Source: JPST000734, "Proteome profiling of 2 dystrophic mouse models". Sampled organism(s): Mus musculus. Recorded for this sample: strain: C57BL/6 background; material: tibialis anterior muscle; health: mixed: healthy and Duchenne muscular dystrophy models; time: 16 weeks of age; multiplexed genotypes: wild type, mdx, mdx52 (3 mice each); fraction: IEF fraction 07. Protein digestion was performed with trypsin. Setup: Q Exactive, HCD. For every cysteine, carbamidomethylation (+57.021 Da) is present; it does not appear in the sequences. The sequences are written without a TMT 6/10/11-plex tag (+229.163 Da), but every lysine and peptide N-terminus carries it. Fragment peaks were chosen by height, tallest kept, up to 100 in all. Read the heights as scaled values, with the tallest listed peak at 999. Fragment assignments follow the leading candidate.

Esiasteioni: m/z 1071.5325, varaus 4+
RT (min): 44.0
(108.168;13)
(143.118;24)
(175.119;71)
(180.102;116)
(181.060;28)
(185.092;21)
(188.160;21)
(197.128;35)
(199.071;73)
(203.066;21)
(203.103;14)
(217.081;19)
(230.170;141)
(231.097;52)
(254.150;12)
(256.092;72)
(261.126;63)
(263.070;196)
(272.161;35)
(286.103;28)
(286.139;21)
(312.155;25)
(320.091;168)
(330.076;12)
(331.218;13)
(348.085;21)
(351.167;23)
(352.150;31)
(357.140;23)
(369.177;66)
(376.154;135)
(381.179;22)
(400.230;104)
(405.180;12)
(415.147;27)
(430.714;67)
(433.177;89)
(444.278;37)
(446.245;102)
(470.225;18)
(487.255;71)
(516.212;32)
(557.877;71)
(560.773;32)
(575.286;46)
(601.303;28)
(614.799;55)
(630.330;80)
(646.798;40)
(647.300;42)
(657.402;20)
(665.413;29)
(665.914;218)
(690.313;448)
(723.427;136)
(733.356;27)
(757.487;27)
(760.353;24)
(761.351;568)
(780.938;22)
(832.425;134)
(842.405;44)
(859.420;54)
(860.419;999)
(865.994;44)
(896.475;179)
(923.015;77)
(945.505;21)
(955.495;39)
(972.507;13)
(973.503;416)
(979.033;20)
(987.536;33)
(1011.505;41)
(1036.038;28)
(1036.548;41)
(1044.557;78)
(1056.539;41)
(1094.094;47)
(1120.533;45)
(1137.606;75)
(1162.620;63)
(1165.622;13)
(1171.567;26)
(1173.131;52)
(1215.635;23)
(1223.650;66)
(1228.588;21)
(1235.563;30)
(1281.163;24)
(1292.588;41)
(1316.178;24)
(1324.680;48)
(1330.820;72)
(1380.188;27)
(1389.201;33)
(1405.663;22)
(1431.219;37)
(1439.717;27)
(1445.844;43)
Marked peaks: y1 (175.12), internal-ES-H2O (199.07), internal-SD (203.07), internal-TE-CO (203.10), internal-ES (217.08), whole tag (230.17), internal-TE (231.10), internal-GLT-H2O (254.15), internal-LM[+15.9949] (261.13), internal-M[+15.9949]D (263.07), internal-GLT (272.16), internal-DAV (286.14), internal-M[+15.9949]DG (320.09), b1 (331.22), internal-LM[+15.9949]D (376.15), y3 (400.23), internal-LM[+15.9949]DG (433.18), y7+++ (444.28), b2 (446.25), y5++ (557.88), b3 (575.29), y7-NH3++ (657.40), y7++ (665.91), b4 (690.31), y8++ (723.43), a5 (733.36), y4 (757.49), b5 (761.35), y9++ (780.94), a6 (832.43), b6-H2O (842.41), b6 (860.42), y11++ (865.99), y12++ (923.02), a7 (945.51), b7-H2O (955.50), b7 (973.50), y13++ (987.54), y14-NH3++ (1036.04), y14-NH3++ M+1 (1036.55), y14++ (1044.56), b8-CH4SO (1056.54), y15++ (1094.09), b8 (1120.53), y16++ (1137.61), b9-CH4SO (1171.57), y17++ (1173.13), y18++ (1223.65), b10-CH4SO (1228.59), b9 (1235.56), y19++ (1281.16), b10 (1292.59), y20-NH3++ (1316.18), y20++ (1324.68), y7 (1330.82), y21-H2O++ (1380.19), y21++ (1389.20), b11 (1405.66), y22-NH3++ (1431.22), y22++ (1439.72), y8 (1445.84)
Top candidate: TDEDAVLM[+15.9949]DGLTESDTASVNENGLDDSEKKPQR
Confidence: very high, 99%
Alternatives: -
Molecular formula: C168[13C]12H295N44[15N]3O70S | Calculated monoisotopic mass: 4282.1003 Da | Precursor mass error: +0.1 ppm | Share of listed intensity explained: 79% | Bond coverage: 29 of 32 | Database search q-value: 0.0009